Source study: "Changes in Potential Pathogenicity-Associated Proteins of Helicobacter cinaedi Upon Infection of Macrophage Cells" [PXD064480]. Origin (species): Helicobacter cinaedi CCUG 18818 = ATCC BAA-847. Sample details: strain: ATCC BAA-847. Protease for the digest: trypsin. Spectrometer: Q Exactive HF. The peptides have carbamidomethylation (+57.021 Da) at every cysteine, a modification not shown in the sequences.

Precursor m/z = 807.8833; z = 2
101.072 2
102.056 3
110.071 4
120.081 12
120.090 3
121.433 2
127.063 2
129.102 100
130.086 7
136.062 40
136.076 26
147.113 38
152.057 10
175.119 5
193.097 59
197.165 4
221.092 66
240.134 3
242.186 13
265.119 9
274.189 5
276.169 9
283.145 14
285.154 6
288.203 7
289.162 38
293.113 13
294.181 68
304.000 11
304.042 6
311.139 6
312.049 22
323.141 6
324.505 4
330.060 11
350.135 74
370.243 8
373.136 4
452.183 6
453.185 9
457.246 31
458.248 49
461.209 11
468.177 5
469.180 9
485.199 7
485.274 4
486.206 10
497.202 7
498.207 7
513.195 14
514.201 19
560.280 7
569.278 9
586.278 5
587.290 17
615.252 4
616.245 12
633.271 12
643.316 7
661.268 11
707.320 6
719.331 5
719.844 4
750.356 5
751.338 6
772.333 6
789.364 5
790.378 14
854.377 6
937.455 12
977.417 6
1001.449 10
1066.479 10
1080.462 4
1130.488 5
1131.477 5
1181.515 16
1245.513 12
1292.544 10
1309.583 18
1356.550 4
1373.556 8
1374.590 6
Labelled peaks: 175.12 [y1 +R], 289.16 [y2 +N], 461.21 [y4 +GD], 560.28 [y5 +V], 707.32 [y6 +M(ox)], 854.38 [y7 +F], 1001.45 [y8 +F], 1130.49 [y9 +E], 1245.51 [y10 +D], 1373.56 [y11 +Q], 751.34 [y12²⁺ +K], 242.19 [b2 +IK], 370.24 [b3 +Q], 485.27 [b4 +D], 643.32 [y6-CH4SO], 790.38 [y7-CH4SO], 937.46 [y8-CH4SO], 1181.52 [y10-CH4SO], 1356.55 [y11-NH3], 569.28 [b9-NH3²⁺], 1309.58 [b11-NH3], 101.07 [imm(Q)], 102.06 [imm(E)], 120.08 [imm(F)]
Call: IKQDEFFM(ox)VGDNR
ID confidence: almost certain
Modified residues: oxidation on M8; Elemental formula: C70H107N19O23S; Calculated monoisotopic mass: 1613.7508 Da; Precursor mass error: +0.8 ppm; Cleavages seen: 11 of 12; Protein match: Signal peptidase I (lepB, A0AAI8MLT8); Position in protein: 254-266; Species: Helicobacter cinaedi; Precursor neutral mass: 1613.752 Da; Order not shown by the fragments: G10-D11